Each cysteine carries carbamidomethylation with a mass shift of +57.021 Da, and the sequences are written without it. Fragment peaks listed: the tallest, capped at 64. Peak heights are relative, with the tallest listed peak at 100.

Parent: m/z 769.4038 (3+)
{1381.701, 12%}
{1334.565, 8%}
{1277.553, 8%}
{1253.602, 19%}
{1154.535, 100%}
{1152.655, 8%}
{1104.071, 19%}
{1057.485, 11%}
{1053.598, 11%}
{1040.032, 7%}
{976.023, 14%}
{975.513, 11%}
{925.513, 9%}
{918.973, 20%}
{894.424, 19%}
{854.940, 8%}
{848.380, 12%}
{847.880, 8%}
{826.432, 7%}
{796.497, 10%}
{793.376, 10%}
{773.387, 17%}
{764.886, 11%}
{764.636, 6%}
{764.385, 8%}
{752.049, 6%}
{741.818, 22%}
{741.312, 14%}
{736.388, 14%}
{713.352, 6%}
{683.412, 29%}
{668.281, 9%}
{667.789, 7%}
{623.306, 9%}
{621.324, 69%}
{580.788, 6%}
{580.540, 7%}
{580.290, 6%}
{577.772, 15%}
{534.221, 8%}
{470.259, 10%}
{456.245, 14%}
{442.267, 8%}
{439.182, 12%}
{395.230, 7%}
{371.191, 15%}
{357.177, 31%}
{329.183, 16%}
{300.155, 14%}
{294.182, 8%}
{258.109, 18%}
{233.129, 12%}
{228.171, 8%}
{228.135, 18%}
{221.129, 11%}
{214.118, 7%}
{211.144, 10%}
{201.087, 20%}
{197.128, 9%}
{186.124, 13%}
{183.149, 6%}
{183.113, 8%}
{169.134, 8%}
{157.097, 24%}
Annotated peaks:
- b2+, 157.097
- internal-VP-CO, 169.134
- internal-VP, 197.128
- internal-AE, 201.087
- b3+, 228.135
- internal-VK, 228.171
- internal-GAE, 258.109
- y2+, 294.182
- internal-ELG, 300.155
- a4+, 329.183
- b4+, 357.177
- internal-GAEL, 371.191
- y3+, 395.230
- a5+, 442.267
- b5+, 470.259
- internal-PYTGD, 534.221
- y10++, 577.772
- y5+, 621.324
- b8+, 713.352
- y7+, 793.376
- b9+, 826.432
- y15++, 854.940
- y8+, 894.424
- y17++, 918.973
- b10+, 925.513
- y18++, 975.513
- y18++ isotope, 976.023
- y19++, 1040.032
- b11+, 1053.598
- y9+, 1057.485
- y21++, 1104.071
- b12+, 1152.655
- y10+, 1154.535
- y11+, 1253.602
- y12+, 1381.701
Proposed sequence: VGAELGADIVKVPYTGDPETFK
Estimated confidence: confident, 99%
Theoretical neutral mass: 2305.1842 Da | Cleavages seen: 17 of 21 | Protein's organism: Aquifex aeolicus | Neutral mass: 2305.190 Da

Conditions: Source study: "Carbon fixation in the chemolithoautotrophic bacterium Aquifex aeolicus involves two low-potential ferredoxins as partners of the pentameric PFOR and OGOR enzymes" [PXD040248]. Sample: Aquifex aeolicus. Experimental condition: strain: VF5; material: cells; medium: SME mineral medium with H2/CO2 and thiosulfate; time: late exponential phase; extract: soluble fraction. Proteolysis: trypsin. Run on Q Exactive, fragmented with HCD.